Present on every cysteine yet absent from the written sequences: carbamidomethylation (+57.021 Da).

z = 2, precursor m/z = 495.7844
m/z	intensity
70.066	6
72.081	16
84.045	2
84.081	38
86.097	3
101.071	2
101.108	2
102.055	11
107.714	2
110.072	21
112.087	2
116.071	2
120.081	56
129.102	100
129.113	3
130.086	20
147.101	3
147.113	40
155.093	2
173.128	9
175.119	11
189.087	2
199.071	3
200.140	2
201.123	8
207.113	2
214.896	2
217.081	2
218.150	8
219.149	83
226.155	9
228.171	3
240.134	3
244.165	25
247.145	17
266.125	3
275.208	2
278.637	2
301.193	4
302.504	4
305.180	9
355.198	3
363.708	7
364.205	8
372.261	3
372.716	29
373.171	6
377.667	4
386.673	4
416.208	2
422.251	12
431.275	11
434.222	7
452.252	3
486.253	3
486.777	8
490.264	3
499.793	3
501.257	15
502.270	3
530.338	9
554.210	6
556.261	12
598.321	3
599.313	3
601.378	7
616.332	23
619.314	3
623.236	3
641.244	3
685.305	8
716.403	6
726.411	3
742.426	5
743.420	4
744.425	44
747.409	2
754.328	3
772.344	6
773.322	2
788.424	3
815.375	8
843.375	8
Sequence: FVKDEKPK 99%
Calculated mass: 989.5546 Da
Precursor mass error: -0.3 ppm
Intensity explained: 69%
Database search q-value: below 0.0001
Precursor neutral mass: 989.554 Da
Interpreted peaks:
70.066  P immonium
72.081  V immonium
84.045  E-H2O immonium
84.081  K-NH3 immonium
101.108  K immonium
102.055  E immonium
120.081  F immonium
129.102  y1-H2O+
130.086  y1-NH3+
147.113  y1+
219.149  a2+
226.155  y2-H2O+
228.171  internal VK
244.165  y2+
247.145  b2+
355.198  internal EKP
363.708  y6-H2O++
364.205  y6-NH3++
372.261  y3+
372.716  y6++
373.171  internal KDE
422.251  y7++
486.777  parent-H2O++
490.264  b4+
598.321  y5-H2O+
616.332  y5+
619.314  b5+
726.411  y6-H2O+
744.425  y6+
747.409  b6+
Further peaks fit a co-eluting peptide: HQCAGSEDAVQKR (3+), giving y1+ 175.119, b2+ 266.125, y3+ 431.275, y4+ 530.338, b5+ 554.210, y5+ 601.378, b6+ 641.244, y6+ 716.403

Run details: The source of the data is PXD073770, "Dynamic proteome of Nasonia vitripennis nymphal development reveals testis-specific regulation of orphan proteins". Species sampled: Nasonia vitripennis. Proteolytic enzyme: trypsin. The instrument was Q Exactive HF.